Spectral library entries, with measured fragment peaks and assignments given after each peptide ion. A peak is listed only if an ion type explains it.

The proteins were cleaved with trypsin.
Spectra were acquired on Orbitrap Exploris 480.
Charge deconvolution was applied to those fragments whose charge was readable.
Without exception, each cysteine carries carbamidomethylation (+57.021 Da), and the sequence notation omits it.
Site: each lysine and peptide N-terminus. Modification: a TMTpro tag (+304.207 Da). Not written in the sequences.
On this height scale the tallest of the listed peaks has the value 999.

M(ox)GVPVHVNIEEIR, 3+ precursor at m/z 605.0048
110.071 999 H immonium
175.119 143 y1
288.202 159 y2
305.214 203 cleaved tag
509.270 154 b2
544.341 226 b3-CH4SO
580.344 100 a3
608.338 292 b3
740.461 243 b5-CH4SO
773.413 152 y6
804.457 192 b5
872.482 196 y7
877.518 94 b6-CH4SO
1009.540 378 y8
Assignment confidence: 0.99

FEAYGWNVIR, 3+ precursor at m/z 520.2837
120.080 94 F immonium
136.075 999 Y immonium
159.091 297 W immonium
175.119 163 y1
186.123 34 internal NV-CO
214.118 41 internal NV
216.112 65 internal GW-CO
244.107 51 internal GW
271.176 58 y2-NH3
288.202 63 y2
301.128 27 internal WN
305.213 65 cleaved tag
358.150 42 internal GWN
387.271 61 y3
424.287 45 a1
452.281 166 b1
457.218 27 internal GWNV
484.287 48 y4-NH3
501.313 330 y4
553.329 54 a2
581.324 497 b2
624.365 89 a3
634.349 26 b3-H2O
652.361 492 b3
687.393 122 y5
744.413 449 y6
787.430 31 a4
815.423 33 b4
872.444 82 b5
907.475 83 y7
Assignment confidence: 0.99

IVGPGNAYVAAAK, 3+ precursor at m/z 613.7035
115.086 16 internal AA-CO
136.075 281 Y immonium
143.081 14 internal AA
143.118 12 internal VA-CO
171.112 15 internal VA
235.144 25 internal YV-CO
263.138 16 internal YV
269.124 77 internal PGN
305.213 36 cleaved tag
326.145 42 internal GPGN
390.303 23 a1
418.298 133 b1
451.319 180 y1
517.365 185 b2
522.356 182 y2
574.387 199 b3
593.394 168 y3
664.430 200 y4
728.461 97 b5
763.497 54 y5
842.504 179 b6
885.545 19 a7
913.540 999 b7
1048.604 10 a8
1076.604 52 b8
Assignment confidence: 0.99

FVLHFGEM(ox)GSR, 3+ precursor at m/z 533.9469
110.071 999 H immonium
120.080 153 F immonium
158.092 26 y1-NH3
175.118 56 y1
305.214 51 cleaved tag
319.171 26 y3
401.249 41 b4^2
402.208 49 y4-CH4SO
424.287 54 a1
452.282 251 b1
523.355 37 a2
551.350 412 b2
588.272 280 y6-CH4SO
652.270 62 y6
664.434 412 b3
735.340 444 y7-CH4SO
799.333 43 y7
872.400 149 y8-CH4SO
Assignment confidence: 0.99